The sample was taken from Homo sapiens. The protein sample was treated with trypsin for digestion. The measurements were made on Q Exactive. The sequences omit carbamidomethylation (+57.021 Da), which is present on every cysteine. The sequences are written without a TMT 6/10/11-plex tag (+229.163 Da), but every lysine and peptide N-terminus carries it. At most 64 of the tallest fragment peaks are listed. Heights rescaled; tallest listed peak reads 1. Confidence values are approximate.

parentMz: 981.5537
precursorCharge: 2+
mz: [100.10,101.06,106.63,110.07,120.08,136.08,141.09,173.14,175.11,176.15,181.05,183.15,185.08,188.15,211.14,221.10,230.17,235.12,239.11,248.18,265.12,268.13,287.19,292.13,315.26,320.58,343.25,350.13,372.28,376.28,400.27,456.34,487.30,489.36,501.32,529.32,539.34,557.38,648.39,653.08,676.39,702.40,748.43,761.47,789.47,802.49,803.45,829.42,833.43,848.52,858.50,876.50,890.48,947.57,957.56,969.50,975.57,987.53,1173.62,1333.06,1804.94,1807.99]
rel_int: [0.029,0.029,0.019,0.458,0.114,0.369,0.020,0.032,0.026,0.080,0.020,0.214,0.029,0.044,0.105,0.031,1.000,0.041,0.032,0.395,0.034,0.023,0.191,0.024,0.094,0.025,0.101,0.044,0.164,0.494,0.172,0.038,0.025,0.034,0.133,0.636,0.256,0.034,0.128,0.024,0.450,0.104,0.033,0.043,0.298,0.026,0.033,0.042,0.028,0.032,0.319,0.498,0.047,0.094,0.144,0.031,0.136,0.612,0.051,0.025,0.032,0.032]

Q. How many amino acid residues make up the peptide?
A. It contains 13 residues.

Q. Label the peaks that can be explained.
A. {"y1": 376.28, "y2": 539.34, "y3": 702.40, "y4": 803.45, "y5": 890.48, "y6": 987.53, "y8": 1173.62, "b1": 287.19, "b2": 400.27, "b3": 529.32, "b4": 676.39, "b5": 789.47, "b6": 876.50, "b7": 975.57, "b6-H2O": 858.50, "b7-H2O": 957.56, "a2": 372.28, "a3": 501.32, "a4": 648.39, "a5": 761.47, "a7": 947.57, "int. TY": 265.12, "immonium F": 120.08, "immonium Y": 136.08, "intact tag": 230.17}

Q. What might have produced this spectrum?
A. GLEFLSVPSTYYK
Chance of being right: 99%
Close rivals: none in contention

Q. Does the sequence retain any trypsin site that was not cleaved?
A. No site was missed.

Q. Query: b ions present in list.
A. b1, b2, b3, b4, b5, b6 and b7.